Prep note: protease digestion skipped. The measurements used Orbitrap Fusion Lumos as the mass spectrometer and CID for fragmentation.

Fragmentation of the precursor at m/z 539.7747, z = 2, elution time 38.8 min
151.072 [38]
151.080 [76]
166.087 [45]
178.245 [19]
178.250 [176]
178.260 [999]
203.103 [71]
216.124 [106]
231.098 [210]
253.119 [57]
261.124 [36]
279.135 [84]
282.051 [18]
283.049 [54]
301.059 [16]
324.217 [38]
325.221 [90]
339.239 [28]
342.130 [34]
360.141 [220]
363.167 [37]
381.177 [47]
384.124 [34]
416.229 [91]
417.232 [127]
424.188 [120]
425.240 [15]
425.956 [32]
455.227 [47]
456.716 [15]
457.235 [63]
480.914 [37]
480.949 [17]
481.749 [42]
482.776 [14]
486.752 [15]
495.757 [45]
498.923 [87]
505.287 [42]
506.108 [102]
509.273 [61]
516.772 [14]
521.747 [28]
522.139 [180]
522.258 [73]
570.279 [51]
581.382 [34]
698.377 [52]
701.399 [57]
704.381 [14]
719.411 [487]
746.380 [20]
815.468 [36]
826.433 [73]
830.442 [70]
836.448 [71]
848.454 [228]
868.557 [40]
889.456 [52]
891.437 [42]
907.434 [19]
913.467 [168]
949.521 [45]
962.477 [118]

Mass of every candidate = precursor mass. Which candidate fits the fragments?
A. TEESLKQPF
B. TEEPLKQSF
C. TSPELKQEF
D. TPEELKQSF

Answer: B (TEEPLKQSF).

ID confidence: secure, 99%
Explained peaks: y1+ (166.087), a2+ (203.103), b2+ (231.098), y2+ (253.119), PLK internal (339.239), b3-H2O+ (342.130), b3+ (360.141), y3-H2O+ (363.167), y3+ (381.177), b8++ (457.235), y4+ (509.273), b5+ (570.279), b6+ (698.377), y6-H2O+ (701.399), y6+ (719.411), b7+ (826.433), y7-H2O+ (830.442), y7+ (848.454), b8+ (913.467)